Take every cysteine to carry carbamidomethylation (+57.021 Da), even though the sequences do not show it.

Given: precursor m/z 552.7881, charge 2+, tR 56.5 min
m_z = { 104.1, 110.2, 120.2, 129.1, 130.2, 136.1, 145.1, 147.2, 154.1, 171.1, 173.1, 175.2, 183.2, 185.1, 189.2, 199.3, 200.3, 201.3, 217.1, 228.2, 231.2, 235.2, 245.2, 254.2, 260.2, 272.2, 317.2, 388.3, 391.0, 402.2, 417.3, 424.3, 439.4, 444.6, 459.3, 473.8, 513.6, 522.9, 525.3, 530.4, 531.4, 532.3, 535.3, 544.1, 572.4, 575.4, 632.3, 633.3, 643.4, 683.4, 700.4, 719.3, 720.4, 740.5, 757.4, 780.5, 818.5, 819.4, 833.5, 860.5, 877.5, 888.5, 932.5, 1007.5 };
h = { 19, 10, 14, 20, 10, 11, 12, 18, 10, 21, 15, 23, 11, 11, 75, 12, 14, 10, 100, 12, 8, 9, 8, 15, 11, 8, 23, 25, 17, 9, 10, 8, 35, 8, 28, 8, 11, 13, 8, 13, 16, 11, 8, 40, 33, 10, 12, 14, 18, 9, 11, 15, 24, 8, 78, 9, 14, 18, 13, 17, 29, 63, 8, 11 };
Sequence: SEMGQLAAGLK
Estimated confidence: confident, 99%
Other contenders: nothing close
Modifications: none
Elemental formula: C46H81N13O16S
Theoretical neutral mass: 1103.5645 Da
Bond coverage: 9 of 10
Order not fixed by the main ion series: S1-E2
Interpreted peaks:
b2 217.1
y8 757.4
a2 189.2
y9 888.5
prec-H2O²⁺ 544.1
y6 572.4
y5 459.3
y4 388.3
y3 317.2
y1-H2O 129.1
immonium M 104.1
y1 147.2
y2 260.2
y7 700.4
y7-NH3 683.4

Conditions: Peptides were generated by digestion with trypsin. Instrument = Orbitrap Fusion Lumos. Fragment m/z values are accurate only to about 0.5.